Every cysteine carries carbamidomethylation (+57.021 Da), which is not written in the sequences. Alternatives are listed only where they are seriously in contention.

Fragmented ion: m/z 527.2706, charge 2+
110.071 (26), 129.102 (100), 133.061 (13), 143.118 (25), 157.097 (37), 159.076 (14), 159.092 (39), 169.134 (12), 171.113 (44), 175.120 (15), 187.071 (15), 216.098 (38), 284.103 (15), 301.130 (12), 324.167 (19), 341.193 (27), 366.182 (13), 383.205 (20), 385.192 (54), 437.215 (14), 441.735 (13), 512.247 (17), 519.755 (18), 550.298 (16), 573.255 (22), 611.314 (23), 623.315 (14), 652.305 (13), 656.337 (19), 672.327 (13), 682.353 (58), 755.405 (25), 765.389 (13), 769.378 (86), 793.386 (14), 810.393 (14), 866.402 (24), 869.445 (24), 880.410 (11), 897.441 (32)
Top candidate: GVSQAVEHIN
Probability correct: 99%
Molecular formula: C44H72N14O16
Calculated monoisotopic mass: 1052.5251 Da
Matched intensity: 37%
Cleavages seen: 6 of 9
Observed mass: 1052.527 Da
Cleavage: one end was not made by the enzyme
Fragment matches:
  110.071 imm H
  129.102 a2
  133.061 y1
  157.097 b2
  366.182 y3-17
  383.205 y3
  437.215 int(AVEH)
  512.247 y4
  611.314 y5
  682.353 y6
  793.386 y7-17
  880.410 y8-17
  897.441 y8

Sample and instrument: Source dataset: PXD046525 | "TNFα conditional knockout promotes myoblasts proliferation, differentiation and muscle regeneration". The sample was prepared from Mus musculus. Sample details: material: primary myoblasts; genotype: floxed control (Tnf flox); time: 2 days differentiation; extract: cytoplasmic protein fraction. enzyme=trypsin. Acquisition: HCD on Orbitrap Exploris 480.